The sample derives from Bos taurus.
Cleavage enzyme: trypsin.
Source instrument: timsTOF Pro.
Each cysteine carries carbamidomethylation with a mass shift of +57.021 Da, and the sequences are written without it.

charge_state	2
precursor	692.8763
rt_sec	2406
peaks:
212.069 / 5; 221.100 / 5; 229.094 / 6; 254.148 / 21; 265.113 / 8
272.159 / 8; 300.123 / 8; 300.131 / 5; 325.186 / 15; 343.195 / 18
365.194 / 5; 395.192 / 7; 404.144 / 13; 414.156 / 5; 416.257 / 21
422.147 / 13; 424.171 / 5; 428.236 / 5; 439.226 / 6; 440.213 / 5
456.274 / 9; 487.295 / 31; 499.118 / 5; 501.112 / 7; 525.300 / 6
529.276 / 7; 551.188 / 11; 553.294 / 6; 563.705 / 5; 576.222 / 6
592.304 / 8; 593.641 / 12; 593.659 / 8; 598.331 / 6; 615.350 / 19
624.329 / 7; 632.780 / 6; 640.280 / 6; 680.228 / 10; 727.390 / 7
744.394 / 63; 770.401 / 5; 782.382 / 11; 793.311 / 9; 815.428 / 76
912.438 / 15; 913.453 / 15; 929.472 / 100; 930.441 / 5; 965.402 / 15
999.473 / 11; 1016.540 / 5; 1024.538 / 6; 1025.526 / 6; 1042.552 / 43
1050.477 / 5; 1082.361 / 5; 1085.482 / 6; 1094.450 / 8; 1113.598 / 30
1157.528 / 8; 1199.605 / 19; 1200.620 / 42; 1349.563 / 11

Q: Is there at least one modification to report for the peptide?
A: No, none to report.

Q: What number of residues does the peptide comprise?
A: 13 residues.

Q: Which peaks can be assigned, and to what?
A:
929.472 → y(8)
815.428 → y(7)
744.394 → y(6)
1042.552 → y(9)
1200.620 → y(11)
487.295 → y(4)
1113.598 → y(10)
416.257 → y(3)
254.148 → b(3)-H2O
615.350 → y(5)
343.195 → b(4)
325.186 → b(4)-H2O
912.438 → y(8)-NH3
456.274 → b(5)
272.159 → b(3)
592.304 → y(11)-NH3++
624.329 → b(7)-NH3
553.294 → b(6)-NH3
598.331 → y(5)-NH3
1025.526 → y(9)-NH3
1024.538 → y(9)-H2O
770.401 → b(8)

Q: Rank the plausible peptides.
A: AISALNAEQAQIR
Confidence in the match: firm
Also possible: none close

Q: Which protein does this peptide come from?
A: Envelope protein syncytin-rum1 (A0ABI0P474), residues 328 to 340 (not unique: other genes encoding it, 17).

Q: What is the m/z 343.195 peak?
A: m/z 343.195 is due to b(4), that is, the first 4 residues (AISA), charge 1+.